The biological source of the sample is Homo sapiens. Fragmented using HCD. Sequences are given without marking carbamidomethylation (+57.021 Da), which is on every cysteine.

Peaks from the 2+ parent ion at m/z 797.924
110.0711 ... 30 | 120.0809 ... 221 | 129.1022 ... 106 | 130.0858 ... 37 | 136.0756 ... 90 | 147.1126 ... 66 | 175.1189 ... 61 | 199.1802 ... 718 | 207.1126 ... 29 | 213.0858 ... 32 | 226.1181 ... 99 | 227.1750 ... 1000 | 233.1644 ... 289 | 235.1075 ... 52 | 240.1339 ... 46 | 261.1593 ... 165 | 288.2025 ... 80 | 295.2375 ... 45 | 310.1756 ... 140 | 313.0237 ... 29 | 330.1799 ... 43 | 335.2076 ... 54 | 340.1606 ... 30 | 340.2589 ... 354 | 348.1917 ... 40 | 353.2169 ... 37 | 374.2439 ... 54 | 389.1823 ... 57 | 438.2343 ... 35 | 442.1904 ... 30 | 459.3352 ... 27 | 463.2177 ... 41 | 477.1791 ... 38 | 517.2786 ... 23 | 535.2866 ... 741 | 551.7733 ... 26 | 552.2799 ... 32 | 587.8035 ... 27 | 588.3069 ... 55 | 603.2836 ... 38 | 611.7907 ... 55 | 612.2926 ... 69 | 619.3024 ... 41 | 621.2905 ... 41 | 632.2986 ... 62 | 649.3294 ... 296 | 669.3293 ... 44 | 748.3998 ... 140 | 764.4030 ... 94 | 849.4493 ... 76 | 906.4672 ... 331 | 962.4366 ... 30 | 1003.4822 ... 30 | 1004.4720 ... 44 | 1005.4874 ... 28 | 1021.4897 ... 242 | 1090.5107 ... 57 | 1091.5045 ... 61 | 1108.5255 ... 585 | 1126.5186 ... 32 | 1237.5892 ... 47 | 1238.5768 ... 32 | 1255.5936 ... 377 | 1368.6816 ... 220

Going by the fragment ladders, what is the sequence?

The precursor ion at m/z 797.924 carries charge 2+, so its neutral mass is 1593.833 Da.

y ions: C-terminus first, starting mass water plus a proton (19.018):
y1 147.1126: +128.0948 = K
y2 310.1756: +163.0630 = Y
y3 438.2343: +128.0587 = Q
y4 535.2866: +97.0523 = P
y5 649.3294: +114.0428 = N
y6 748.3998: +99.0704 = V
y7 849.4493: +101.0495 = T
y8 906.4672: +57.0179 = G
y9 1021.4897: +115.0225 = D
y10 1108.5255: +87.0358 = S
y11 1255.5936: +147.0681 = F
y12 1368.6816: +113.0880 = L/I
Subtracting the last y ion from MH+: 226.16 = a mass that would fit L/I + L/I

b ladder, read from the N-terminal end, beginning with a proton (1.007):
b2 227.1750: +226.1677 = a mass that would fit L/I + L/I
b3 340.2589: +113.0839 = L/I

That gives <226.1677>LFSDGTVNPQYK; these steps do not settle the rest. L = Leu or Ile.

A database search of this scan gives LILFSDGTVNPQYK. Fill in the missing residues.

LI weighs 226.168, for the gap of 226.1677.
Calculated mass 1593.840 Da; observed 1593.833 Da.

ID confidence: 0.99
Identified fragments: 147.1126 [y1] | 310.1756 [y2] | 438.2343 [y3] | 535.2866 [y4] | 649.3294 [y5] | 748.3998 [y6] | 849.4493 [y7] | 906.4672 [y8] | 1021.4897 [y9] | 1108.5255 [y10] | 1255.5936 [y11] | 1368.6816 [y12] | 227.1750 [b2] | 340.2589 [b3] | 129.1022 [y1-H2O] | 130.0858 [y1-NH3] | 517.2786 [y4-H2O] | 632.2986 [y5-NH3] | 1003.4822 [y9-H2O] | 1004.4720 [y9-NH3] | 1090.5107 [y10-H2O] | 1091.5045 [y10-NH3] | 1237.5892 [y11-H2O] | 1238.5768 [y11-NH3] | 199.1802 [a2] | 207.1126 [internal-FS-CO] | 226.1181 [internal-PQ] | 233.1644 [internal-LF-CO] | 235.1075 [internal-FS] | 261.1593 [internal-LF] | 330.1799 [internal-LFS-H2O] | 340.1606 [internal-NPQ] | 348.1917 [internal-LFS] | 374.2439 [internal-ILF] | 389.1823 [internal-PQY] | 463.2177 [internal-LFSD] | 120.0809 [imm(F)] | 136.0756 [imm(Y)]